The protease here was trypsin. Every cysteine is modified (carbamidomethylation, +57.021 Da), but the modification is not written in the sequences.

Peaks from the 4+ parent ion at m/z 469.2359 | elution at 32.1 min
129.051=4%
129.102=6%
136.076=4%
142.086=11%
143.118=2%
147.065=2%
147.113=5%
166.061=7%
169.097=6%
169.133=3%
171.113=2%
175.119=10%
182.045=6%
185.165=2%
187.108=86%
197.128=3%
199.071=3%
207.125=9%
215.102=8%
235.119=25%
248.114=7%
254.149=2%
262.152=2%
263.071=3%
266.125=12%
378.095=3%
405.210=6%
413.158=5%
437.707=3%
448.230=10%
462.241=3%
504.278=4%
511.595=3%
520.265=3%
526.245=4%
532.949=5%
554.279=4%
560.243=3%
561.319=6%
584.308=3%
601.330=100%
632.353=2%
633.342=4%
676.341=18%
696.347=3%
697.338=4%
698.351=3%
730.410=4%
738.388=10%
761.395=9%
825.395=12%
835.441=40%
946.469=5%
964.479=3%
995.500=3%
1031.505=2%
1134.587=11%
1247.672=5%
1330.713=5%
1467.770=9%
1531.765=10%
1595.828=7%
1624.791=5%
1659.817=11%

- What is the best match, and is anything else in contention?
  DVGAHM(+15.99)LGLEPHPVTER
Est. probability: 0.99
Other contenders: none

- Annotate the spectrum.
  [(143.118, "int LG-CO"), (169.133, "int PV-CO"), (171.113, "int LG"), (175.119, "y1"), (187.108, "a2"), (197.128, "int PV"), (207.125, "int PH-CO"), (215.102, "b2"), (235.119, "int PH"), (266.125, "int GAH"), (405.210, "y3"), (413.158, "int GAHM(+15.99)"), (504.278, "y4"), (584.308, "y5-NH3"), (601.330, "y5"), (676.341, "b7-CH4SO"), (738.388, "y6"), (835.441, "y7"), (946.469, "y8-H2O"), (964.479, "y8"), (1134.587, "y10"), (1247.672, "y11"), (1330.713, "y12-CH4SO"), (1467.770, "y13-CH4SO"), (1531.765, "y13"), (1595.828, "y15-CH4SO"), (1659.817, "y15")]

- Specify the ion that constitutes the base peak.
  Assignment for m/z 601.330: y5, i.e. the last 5 residues (PVTER), charge 1+.